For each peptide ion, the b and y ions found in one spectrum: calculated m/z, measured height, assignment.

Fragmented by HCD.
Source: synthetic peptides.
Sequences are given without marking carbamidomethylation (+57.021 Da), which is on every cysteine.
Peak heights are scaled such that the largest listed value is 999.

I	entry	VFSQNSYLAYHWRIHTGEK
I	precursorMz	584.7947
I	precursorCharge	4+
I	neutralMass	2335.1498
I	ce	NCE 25
m/z,height,assignment
147.113,64,y1
247.144,338,b2
334.176,29,b3
434.225,21,y4
504.269,19,y12+++
513.778,72,y8++
558.623,35,y13+++
576.278,128,b5
582.307,106,y9++
587.634,31,y14+++
625.648,97,y15+++
663.839,121,y10++
668.334,67,y16+++
668.667,119,b16+++
697.345,999,y17+++
699.357,320,y11++
746.368,372,y18+++
755.899,385,y12++
826.373,20,b7
837.431,199,y13++
880.947,219,y14++
937.968,704,y15++
939.457,60,b8
1001.998,40,y16++
1002.497,30,b16++
$$$$

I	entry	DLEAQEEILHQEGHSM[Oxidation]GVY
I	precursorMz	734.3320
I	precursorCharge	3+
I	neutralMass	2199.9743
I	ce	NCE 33
m/z,height,assignment
182.081,624,y1
229.118,999,b2
281.150,33,y2
338.171,9,y3
358.161,425,b3
429.198,77,b4
485.206,14,y4
557.257,27,b5
572.238,42,y5
589.788,17,b10++
637.285,45,y11++
653.817,32,b11++
693.827,23,y12++
709.297,62,y6
718.339,63,b12++
746.849,30,b13++
758.348,37,y13++
766.319,52,y7
822.870,63,y14++
886.899,30,y15++
895.361,37,y8
922.418,70,y16++
986.939,55,y17++
1023.420,18,y9
1160.479,86,y10
1273.563,49,y11
$$$$

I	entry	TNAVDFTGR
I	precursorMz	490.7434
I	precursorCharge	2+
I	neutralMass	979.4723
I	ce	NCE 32
m/z,height,assignment
175.119,225,y1
216.098,702,b2
232.140,51,y2
287.135,457,b3
333.188,89,y3
347.680,16,y6++
383.198,23,y7++
386.203,31,b4
480.257,400,y4
595.283,999,y5
694.352,482,y6
765.389,540,y7
879.432,46,y8
$$$$

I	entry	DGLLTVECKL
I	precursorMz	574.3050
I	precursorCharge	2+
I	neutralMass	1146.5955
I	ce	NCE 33
m/z,height,assignment
132.102,36,y1
173.056,145,b2
260.197,306,y2
286.140,999,b3
324.673,12,y5++
399.224,63,b4
420.228,494,y3
431.739,14,y7++
500.271,45,b5
549.270,291,y4
648.339,298,y5
728.383,6,b7
749.386,721,y6
862.470,391,y7
975.554,12,y8
1016.508,6,b9
$$$$

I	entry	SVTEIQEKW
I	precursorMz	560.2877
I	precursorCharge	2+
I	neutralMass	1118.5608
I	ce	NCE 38
m/z,height,assignment
187.108,999,b2
205.097,204,y1
288.155,184,b3
295.650,5,y4++
333.192,757,y2
417.198,86,b4
458.243,12,b8++
462.235,271,y3
530.282,13,b5
590.293,154,y4
658.341,4,b6
703.377,209,y5
787.383,4,b7
832.420,69,y6
915.478,34,b8
933.468,200,y7
1032.536,4,y8
$$$$

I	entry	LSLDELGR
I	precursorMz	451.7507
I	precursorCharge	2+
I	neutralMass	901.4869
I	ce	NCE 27
m/z,height,assignment
175.119,34,y1
201.123,446,b2
232.140,81,y2
295.151,4,y5++
314.207,6,b3
345.224,147,y3
351.693,93,y6++
395.209,20,y7++
429.234,27,b4
474.267,312,y4
558.277,11,b5
589.294,796,y5
702.378,999,y6
789.410,994,y7
$$$$